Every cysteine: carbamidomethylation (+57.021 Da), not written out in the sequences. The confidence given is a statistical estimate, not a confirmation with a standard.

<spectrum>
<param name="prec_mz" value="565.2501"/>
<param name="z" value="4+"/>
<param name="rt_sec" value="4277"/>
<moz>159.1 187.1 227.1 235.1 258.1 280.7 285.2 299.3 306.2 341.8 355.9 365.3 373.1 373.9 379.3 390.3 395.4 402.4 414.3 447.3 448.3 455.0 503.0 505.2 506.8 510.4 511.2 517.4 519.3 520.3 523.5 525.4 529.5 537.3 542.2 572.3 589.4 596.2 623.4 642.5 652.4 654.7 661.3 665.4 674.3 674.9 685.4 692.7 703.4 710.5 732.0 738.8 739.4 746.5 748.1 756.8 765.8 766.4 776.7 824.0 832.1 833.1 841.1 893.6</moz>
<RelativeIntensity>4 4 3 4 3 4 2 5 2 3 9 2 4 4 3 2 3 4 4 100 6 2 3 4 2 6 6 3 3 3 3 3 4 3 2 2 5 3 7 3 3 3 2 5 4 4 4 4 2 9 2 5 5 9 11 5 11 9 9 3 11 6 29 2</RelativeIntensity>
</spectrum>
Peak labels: no assignments
Rank 1: unidentified

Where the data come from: The sample was sourced from Ovis aries. Granulosa cells lysed in SDS buffer; 50 µg protein run on SDS-PAGE, cut into 4 strips, in-gel reduced, alkylated, trypsin digested, C18 cleaned; nanoLC (C18, 90 min gradient) on LTQ Orbitrap Velos Pro, positive DDA top-20 CID. Conditions of this sample: strain: Ile-de-France; material: granulosa cells from preovulatory follicles; fraction: gel band 2. The proteins underwent trypsin digestion. Instrument used: LTQ Orbitrap Velos. Fragment tolerance: 0.5 m/z.